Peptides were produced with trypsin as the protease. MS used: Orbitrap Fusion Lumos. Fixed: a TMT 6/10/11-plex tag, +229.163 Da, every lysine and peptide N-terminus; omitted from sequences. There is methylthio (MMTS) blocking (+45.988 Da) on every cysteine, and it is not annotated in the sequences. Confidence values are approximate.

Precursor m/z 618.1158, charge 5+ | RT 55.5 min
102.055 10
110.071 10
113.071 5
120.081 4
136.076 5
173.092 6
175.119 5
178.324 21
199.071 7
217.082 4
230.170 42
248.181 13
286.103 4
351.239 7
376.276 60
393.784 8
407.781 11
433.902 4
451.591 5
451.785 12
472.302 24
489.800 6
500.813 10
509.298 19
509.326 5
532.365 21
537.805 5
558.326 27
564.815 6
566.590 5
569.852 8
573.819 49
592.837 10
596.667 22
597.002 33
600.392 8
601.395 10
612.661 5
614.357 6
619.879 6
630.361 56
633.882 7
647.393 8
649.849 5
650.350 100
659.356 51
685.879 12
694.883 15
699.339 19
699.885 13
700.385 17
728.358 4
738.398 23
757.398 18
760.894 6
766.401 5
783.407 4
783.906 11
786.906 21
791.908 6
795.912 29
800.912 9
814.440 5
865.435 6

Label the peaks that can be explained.
102.055  Imm-E
199.071  internal SE-H2O
217.082  internal SE
230.170  tag ion
351.239  b2++
376.276  y1+
407.781  b3++
451.785  y6++
472.302  b4++
500.813  b5++
509.298  y7++
532.365  y3+
558.326  b6++
564.815  y8-H2O++
573.819  y8++
592.837  b7-H3PO4++
600.392  internal KLE
630.361  y9++
647.393  y4+
650.350  b8-H3PO4++
685.879  y10-H2O++
694.883  y10++
699.339  b8++
699.885  b9-H3PO4++
700.385  b9-H3PO4++ isotope
738.398  y11++
757.398  b10-H3PO4++
786.906  y12-H2O++
795.912  y12++
800.912  b11-H3PO4++
865.435  b12-H3PO4++

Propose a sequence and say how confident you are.
1) NKLEGDS[Phospho]DVDSELEDRVDGVK - 99%

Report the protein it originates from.
Unconventional myosin-XVIIIa (Myo18a, Q9JMH9), residues 1960 to 1980.

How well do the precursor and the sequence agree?
Calculated m/z: 618.1158; error: 0.0 ppm.